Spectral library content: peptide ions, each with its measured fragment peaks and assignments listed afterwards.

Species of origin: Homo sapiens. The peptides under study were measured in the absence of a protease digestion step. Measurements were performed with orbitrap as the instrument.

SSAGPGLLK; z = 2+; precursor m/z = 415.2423
60.045 274 <a1>
70.066 54 <immonium P>
72.082 23
84.045 77
84.082 26 <immonium K-NH3>
86.097 51 <immonium L/I>
89.060 44
101.072 57 <internal AG-CO>
102.056 236
129.066 453 <internal AG>
129.102 53 <y1-H2O>
130.087 67 <y1-NH3>
136.076 13
141.066 14 <internal SA-H2O>
147.077 688 <a2>
147.113 163 <y1>
155.081 45 <internal GP>
157.061 390 <b2-H2O>
159.077 148 <internal SA>
172.108 37
175.072 759 <b2>
183.077 74
198.087 12 <internal SAG-H2O>
200.103 37
208.689 24
212.103 27 <internal GPG>
216.098 25 <internal SAG>
228.098 340 <b3-H2O>
240.171 15
242.187 39 <y2-H2O>
258.109 11
260.197 137 <y2>
261.156 121
265.165 31
268.166 108 <internal PGL>
283.140 34 <internal AGPG>
285.119 31 <b4-H2O>
297.193 88
303.130 41 <b4>
325.187 69 <internal GPGL>
351.202 11
353.254 55
368.230 124
371.727 28 <y8(2+)>
373.281 46 <y3>
381.250 71 <internal PGLL>
396.224 185
410.277 97
421.184 13
430.302 62 <y4>
438.271 98
464.288 26
465.247 15
481.314 84
491.299 14
509.309 106
509.346 14
527.356 819 <y5>
584.377 999 <y6>
655.414 880 <y7>
742.445 29 <y8>
806.524 22
811.467 54
829.377 101
Reliability: 0.99

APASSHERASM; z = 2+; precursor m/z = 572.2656
110.072 10 <immonium H>
129.102 17
141.102 86 <a2>
169.098 91 <b2>
209.570 11
209.583 21
222.124 11 <b3-H2O>
240.134 22 <b3>
327.166 13 <b4>
464.231 17 <y4>
497.738 16 <b10(2+)>
506.744 23
507.758 21
515.291 28
528.240 13
563.807 49
593.273 42 <y5>
730.330 55 <y6>
817.362 79 <y7>
836.400 17 <b8>
904.397 214 <y8>
923.432 21
975.434 252 <y9>
1031.534 62
1045.629 68
1054.469 48 <y10-H2O>
1072.486 502 <y10>
1102.595 96
1107.494 17
1125.512 78
1127.597 231
1143.526 448 <parent>
1144.618 999
Reliability: 0.99